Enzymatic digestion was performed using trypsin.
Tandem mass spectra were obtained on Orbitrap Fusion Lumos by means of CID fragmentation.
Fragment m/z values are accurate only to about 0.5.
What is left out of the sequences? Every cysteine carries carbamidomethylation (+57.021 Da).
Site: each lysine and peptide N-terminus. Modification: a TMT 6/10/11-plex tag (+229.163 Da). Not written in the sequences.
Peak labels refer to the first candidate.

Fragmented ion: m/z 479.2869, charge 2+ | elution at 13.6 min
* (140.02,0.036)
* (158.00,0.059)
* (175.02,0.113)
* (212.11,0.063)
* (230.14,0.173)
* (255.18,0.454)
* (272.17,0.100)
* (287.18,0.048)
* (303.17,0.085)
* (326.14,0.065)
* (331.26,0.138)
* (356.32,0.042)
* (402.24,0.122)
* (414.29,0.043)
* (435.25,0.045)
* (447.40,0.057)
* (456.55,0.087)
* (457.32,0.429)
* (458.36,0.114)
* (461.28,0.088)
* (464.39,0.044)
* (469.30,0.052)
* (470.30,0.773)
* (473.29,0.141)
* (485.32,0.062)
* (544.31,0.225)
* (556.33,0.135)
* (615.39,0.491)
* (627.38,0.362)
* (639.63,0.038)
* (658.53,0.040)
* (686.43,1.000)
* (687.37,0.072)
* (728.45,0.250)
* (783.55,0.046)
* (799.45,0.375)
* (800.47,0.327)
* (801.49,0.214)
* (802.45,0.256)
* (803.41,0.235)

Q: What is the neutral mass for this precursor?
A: 956.559 Da, the result of (m/z minus 1.00728) times 2.

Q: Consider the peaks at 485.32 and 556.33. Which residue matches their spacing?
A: Observed difference: 71.01. Matching residue: alanine (A). Residue mass: 71.04.

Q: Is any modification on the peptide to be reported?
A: No, none.

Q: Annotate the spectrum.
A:
y1	175.02
a1	303.17
y3 or b1	331.26
y4	402.24
a3	457.32
precursor-18^2	470.30
y5	473.29
b3	485.32
b4	556.33
y7	627.38
b7	783.55

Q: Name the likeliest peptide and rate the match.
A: TPGAAVGR
Confidence: good, 95%

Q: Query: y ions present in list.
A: y1, y4, y5 and y7.

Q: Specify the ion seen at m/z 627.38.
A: m/z 627.38 represents y7, namely the last 7 residues (PGAAVGR), charge 1+.